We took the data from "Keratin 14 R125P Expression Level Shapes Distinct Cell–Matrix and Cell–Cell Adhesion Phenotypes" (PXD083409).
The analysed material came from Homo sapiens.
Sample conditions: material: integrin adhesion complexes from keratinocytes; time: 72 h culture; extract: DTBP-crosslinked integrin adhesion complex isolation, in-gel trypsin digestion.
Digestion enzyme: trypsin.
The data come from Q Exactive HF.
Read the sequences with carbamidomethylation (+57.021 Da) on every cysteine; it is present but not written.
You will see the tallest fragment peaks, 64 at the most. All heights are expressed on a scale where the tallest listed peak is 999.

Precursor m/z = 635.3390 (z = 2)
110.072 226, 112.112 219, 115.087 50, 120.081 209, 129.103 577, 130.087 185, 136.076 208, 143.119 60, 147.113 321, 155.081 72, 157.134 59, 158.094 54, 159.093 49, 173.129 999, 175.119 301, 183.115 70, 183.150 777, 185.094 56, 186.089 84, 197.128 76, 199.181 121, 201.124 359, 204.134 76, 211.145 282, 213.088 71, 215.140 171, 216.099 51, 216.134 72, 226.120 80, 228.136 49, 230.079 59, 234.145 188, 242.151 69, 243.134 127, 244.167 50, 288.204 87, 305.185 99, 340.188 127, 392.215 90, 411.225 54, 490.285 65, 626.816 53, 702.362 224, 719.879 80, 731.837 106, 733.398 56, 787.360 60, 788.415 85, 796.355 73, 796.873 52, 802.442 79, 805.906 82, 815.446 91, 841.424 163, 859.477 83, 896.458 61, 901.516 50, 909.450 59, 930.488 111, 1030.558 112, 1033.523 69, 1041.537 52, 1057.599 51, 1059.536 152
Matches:
#1 (+26.02)-ALEAANGELEVK: outside chance, 35%
Neutral mass: 1268.663 Da
Matched peaks:
110.072 226 "unknown", 112.112 219 "unknown", 115.087 50 "unknown", 120.081 209 "unknown", 129.103 577 "y1-H2O", 130.087 185 "y1-NH3", 136.076 208 "unknown", 143.119 60 "unknown", 147.113 321 "y1", 155.081 72 "unknown", 157.134 59 "unknown", 158.094 54 "unknown", 159.093 49 "unknown", 173.129 999 "unknown", 175.119 301 "unknown", 183.115 70 "unknown", 183.150 777 "a2", 185.094 56 "unknown", 186.089 84 "unknown", 197.128 76 "unknown", 199.181 121 "unknown", 201.124 359 "unknown", 204.134 76 "unknown", 211.145 282 "b2", 213.088 71 "unknown", 215.140 171 "unknown", 216.099 51 "unknown", 216.134 72 "unknown", 226.120 80 "unknown", 228.136 49 "unknown", 230.079 59 "unknown", 234.145 188 "unknown", 242.151 69 "unknown", 243.134 127 "unknown", 244.167 50 "unknown", 288.204 87 "unknown", 305.185 99 "unknown", 340.188 127 "b3", 392.215 90 "unknown", 411.225 54 "b4", 490.285 65 "unknown", 626.816 53 "unknown", 702.362 224 "unknown", 719.879 80 "unknown", 731.837 106 "unknown", 733.398 56 "unknown", 787.360 60 "unknown", 788.415 85 "y7", 796.355 73 "unknown", 796.873 52 "unknown", 802.442 79 "unknown", 805.906 82 "unknown", 815.446 91 "unknown", 841.424 163 "unknown", 859.477 83 "unknown", 896.458 61 "unknown", 901.516 50 "unknown", 909.450 59 "unknown", 930.488 111 "y9", 1030.558 112 "unknown", 1033.523 69 "unknown", 1041.537 52 "unknown", 1057.599 51 "unknown", 1059.536 152 "y10"